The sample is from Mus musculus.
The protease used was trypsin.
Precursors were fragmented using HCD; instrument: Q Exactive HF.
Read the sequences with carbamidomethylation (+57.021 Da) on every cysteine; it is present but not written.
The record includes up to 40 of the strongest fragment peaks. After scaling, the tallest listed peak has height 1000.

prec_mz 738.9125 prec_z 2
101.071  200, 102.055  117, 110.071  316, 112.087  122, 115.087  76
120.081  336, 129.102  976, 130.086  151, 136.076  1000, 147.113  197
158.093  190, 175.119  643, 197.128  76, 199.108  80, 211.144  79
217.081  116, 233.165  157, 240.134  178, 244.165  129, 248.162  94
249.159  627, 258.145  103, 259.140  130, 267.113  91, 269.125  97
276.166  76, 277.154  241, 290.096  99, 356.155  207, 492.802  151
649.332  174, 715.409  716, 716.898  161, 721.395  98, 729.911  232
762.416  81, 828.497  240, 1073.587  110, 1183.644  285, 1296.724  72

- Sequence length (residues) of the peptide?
  12 residues in total.

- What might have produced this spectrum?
  - YLSERIPTLQTR: almost certain, 99%

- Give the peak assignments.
  immonium Y 136.076
y6 715.409
y1 175.119
a2 249.159
b10-H2O 1183.644
b2 277.154
y7 828.497
prec-H2O++ 729.911
immonium Q 101.071
y1-NH3 158.093
b5 649.332
y8++ 492.802
b2-H2O 259.140
immonium R-NH3 112.087
immonium E 102.055
int. SE 217.081
b9 1073.587
b6 762.416
int. PT 199.108
int. IP 211.144
y2 276.166
y11-NH3 1296.724

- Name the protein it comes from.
  Troponin I, slow skeletal muscle (Tnni1, Q9WUZ5), residues 44 to 55.

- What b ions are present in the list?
  b2, b5, b6 and b9.

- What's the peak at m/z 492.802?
  m/z 492.802 is y8++: the last 8 residues (RIPTLQTR), charge 2+.

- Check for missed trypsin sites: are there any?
  Uncut after R5; total 1.